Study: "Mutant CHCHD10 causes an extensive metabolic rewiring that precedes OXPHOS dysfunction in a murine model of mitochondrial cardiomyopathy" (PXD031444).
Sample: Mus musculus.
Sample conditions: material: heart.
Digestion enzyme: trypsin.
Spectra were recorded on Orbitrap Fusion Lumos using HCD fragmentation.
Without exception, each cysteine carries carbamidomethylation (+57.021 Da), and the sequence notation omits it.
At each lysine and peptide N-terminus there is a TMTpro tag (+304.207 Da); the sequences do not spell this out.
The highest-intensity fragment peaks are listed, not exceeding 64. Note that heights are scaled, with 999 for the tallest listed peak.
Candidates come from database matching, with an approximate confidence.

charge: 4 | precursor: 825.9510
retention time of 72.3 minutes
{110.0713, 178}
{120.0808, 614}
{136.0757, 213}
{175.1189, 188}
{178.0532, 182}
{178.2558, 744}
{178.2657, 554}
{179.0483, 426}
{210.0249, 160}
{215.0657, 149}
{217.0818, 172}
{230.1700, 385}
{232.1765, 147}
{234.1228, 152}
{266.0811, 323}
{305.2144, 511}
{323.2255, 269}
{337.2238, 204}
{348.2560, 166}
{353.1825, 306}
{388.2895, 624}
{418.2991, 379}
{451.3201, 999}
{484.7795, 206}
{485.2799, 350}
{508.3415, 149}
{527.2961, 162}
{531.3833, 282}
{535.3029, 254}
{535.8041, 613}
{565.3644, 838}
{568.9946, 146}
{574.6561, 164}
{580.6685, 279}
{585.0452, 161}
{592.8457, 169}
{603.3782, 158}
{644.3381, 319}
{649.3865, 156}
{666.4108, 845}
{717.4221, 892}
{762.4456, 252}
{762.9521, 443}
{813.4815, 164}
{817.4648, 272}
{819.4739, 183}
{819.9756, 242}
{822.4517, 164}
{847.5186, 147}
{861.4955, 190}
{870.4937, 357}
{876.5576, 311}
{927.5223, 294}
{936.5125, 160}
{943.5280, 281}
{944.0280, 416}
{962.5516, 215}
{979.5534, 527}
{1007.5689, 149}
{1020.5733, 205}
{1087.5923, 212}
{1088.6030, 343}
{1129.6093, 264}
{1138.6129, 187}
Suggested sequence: LITSQDEKN[Deamidated]TFATDTVNFTNK (favoured, 80%)
Neutral mass: 3299.775 Da
What each peak is:
- immonium F, 120.0808
- tag ion, 305.2144
- b1, 418.2991
- y1, 451.3201
- b2, 531.3833
- y2, 565.3644
- y3-NH3, 649.3865
- y3, 666.4108
- b8²⁺, 762.4456
- b8²⁺ isotope, 762.9521
- y4, 813.4815
- b9²⁺, 819.9756
- b5, 847.5186
- b10-H2O²⁺, 861.4955
- b10²⁺, 870.4937
- y5, 927.5223
- b11²⁺, 944.0280
- b6, 962.5516
- b12²⁺, 979.5534
- b14²⁺, 1087.5923